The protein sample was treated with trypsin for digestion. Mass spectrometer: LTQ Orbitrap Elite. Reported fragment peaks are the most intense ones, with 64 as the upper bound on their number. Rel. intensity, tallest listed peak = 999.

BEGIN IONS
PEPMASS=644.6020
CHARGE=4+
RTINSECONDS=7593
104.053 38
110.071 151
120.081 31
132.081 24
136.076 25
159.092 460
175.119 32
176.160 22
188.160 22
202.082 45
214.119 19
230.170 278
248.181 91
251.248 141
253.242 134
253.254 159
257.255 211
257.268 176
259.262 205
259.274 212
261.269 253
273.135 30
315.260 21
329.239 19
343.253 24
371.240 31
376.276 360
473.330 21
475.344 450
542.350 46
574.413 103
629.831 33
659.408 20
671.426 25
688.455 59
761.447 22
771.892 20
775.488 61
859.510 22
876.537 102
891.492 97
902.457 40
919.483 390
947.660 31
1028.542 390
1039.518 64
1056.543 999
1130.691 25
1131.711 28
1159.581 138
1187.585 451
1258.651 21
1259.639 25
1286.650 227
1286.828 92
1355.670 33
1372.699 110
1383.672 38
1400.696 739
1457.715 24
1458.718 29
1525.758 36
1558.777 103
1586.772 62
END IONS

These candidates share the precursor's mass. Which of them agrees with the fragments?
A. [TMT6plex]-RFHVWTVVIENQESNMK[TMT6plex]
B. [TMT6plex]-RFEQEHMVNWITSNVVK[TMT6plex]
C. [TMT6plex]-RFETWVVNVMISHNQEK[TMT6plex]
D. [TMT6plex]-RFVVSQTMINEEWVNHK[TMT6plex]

It's B: [TMT6plex]-RFEQEHMVNWITSNVVK[TMT6plex].

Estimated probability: 0.99
Fragment annotation: 1056.543 -> b6 | 1400.696 -> b9 | 159.092 -> immonium W | 1187.585 -> b7 | 475.344 -> y2 | 919.483 -> b5 | 1028.542 -> a6 | 376.276 -> y1 | 230.170 -> whole tag | 1286.650 -> b8 | 110.071 -> immonium H | 1159.581 -> a7 | 1372.699 -> a9 | 574.413 -> y3 | 1558.777 -> a10 | 876.537 -> y6 | 891.492 -> a5 | 1039.518 -> b6-17 | 1586.772 -> b10 | 775.488 -> y5 | 688.455 -> y4 | 202.082 -> int(SN) | 902.457 -> b5-17 | 1383.672 -> b9-17 | 104.053 -> immonium M | 120.081 -> immonium F | 671.426 -> y4-17 | 859.510 -> y6-17 | 1258.651 -> a8 | 214.119 -> int(VN)